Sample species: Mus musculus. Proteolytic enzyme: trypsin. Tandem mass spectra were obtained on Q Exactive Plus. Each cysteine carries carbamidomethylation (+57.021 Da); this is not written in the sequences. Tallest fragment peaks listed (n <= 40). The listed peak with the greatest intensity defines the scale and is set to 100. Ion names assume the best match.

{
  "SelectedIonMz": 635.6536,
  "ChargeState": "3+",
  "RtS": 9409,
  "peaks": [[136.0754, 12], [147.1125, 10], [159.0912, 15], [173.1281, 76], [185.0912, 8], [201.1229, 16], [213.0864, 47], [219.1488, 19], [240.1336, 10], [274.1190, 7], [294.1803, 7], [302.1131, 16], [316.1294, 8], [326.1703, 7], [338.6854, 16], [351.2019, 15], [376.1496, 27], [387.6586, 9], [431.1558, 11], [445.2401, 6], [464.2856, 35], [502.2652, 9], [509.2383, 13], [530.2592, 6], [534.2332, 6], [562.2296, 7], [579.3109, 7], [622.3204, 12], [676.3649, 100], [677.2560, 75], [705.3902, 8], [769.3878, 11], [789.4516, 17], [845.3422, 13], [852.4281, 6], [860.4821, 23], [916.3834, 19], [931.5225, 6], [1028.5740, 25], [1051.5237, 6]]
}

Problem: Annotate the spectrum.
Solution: 676.3649 is y6+; 173.1281 is a2+; 677.2560 is internal PDYWD; 213.0864 is internal PD; 464.2856 is y4+; 376.1496 is internal PDY; 1028.5740 is y10+; 860.4821 is y8+; 789.4516 is y7+; 302.1131 is internal WD; 201.1229 is b2+; 338.6854 is y6++; 159.0912 is imm(W); 351.2019 is y3+; 136.0754 is imm(Y); 240.1336 is internal PAA; 147.1125 is y1+; 185.0912 is internal PD-CO; 294.1803 is y2+; 274.1190 is internal WD-CO; 562.2296 is internal PDYW; 326.1703 is internal IPD; 579.3109 is y5+; 530.2592 is internal PDLGF; 931.5225 is y9+

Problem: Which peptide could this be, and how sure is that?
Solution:
1) SIPDYWDPAALPDLGFK: firm

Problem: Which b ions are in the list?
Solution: b2.